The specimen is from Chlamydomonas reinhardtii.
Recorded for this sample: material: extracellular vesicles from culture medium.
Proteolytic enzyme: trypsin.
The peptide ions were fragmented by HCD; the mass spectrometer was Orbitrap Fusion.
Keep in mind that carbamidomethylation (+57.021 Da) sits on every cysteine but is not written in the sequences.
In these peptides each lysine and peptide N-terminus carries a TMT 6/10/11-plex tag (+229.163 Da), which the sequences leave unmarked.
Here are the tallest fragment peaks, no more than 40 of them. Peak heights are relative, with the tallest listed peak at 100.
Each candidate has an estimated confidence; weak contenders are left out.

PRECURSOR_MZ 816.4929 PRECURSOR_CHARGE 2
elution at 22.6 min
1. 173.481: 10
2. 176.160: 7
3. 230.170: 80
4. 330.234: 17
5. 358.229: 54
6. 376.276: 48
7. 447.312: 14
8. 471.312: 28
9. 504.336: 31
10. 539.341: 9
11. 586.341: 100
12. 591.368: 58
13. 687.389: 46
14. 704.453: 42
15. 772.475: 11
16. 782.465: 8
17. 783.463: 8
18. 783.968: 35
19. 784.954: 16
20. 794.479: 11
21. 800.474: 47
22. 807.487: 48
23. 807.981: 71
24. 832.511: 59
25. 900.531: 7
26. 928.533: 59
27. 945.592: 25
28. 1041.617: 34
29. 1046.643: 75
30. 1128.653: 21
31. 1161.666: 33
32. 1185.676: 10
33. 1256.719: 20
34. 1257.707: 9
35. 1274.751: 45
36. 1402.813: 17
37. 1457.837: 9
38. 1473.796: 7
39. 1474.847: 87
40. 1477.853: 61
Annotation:
m/z 376.276: y1
m/z 447.312: y2
m/z 504.336: y3
m/z 591.368: y4
m/z 704.453: y5
m/z 832.511: y6
m/z 945.592: y7
m/z 1046.643: y8
m/z 1161.666: y9
m/z 1274.751: y10
m/z 358.229: b1
m/z 471.312: b2
m/z 586.341: b3
m/z 687.389: b4
m/z 800.474: b5
m/z 928.533: b6
m/z 1041.617: b7
m/z 1128.653: b8
m/z 1185.676: b9
m/z 1256.719: b10
m/z 782.465: b5-H2O
m/z 330.234: a1
m/z 772.475: a5
m/z 900.531: a6
m/z 807.487: p-H2O 2+
m/z 807.981: p-NH3 2+
m/z 230.170: cleaved tag
Match: QLDTIQLSGAK
How sure: very high
Not ruled out: none
Modifications: only the fixed ones | Cleavages seen: 10 of 10 | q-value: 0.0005 | Protein: Uncharacterized protein (CHLRE_03g196900v5, A8IWT7) | Protein positions: 209-219 | Measured neutral mass: 1630.971 Da